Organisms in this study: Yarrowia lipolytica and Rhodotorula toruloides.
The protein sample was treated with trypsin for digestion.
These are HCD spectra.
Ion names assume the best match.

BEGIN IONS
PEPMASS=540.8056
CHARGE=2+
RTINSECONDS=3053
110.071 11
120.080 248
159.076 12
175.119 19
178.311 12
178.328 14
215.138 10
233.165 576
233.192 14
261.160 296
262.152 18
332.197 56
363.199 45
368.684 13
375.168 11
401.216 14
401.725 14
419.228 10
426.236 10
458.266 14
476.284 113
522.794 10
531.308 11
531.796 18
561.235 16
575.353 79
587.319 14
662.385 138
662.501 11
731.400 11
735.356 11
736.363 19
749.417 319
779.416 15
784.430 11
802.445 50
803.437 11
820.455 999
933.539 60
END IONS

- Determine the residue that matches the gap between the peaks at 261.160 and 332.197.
  The step is 71.037; alanine (A) has residue mass 71.037 and matches it.

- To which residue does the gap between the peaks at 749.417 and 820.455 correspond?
  The spacing of 71.038 matches alanine (A), whose residue mass is 71.037.

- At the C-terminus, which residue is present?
  R, arginine.

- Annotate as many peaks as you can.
  120.080 (imm(F)), 159.076 (internal-AS), 175.119 (y1), 215.138 (internal-IT), 233.165 (a2), 261.160 (b2), 262.152 (y2), 332.197 (b3), 363.199 (y3), 401.216 (b4-H2O), 401.725 (y8-H2O 2+), 419.228 (b4), 476.284 (y4), 575.353 (y5), 587.319 (b6-H2O), 662.385 (y6), 731.400 (y7-H2O), 749.417 (y7), 802.445 (y8-H2O), 820.455 (y8), 933.539 (y9)

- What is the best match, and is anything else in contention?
  FLASSVITSR (firm)

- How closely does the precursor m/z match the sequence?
  We calculate m/z 540.8060, so the error is -0.8 ppm.

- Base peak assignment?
  The peak at m/z 820.455 is y8: the last 8 residues (ASSVITSR), charge 1+.

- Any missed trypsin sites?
  Zero.

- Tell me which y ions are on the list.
  y1, y2, y3, y4, y5, y6, y7, y8 and y9.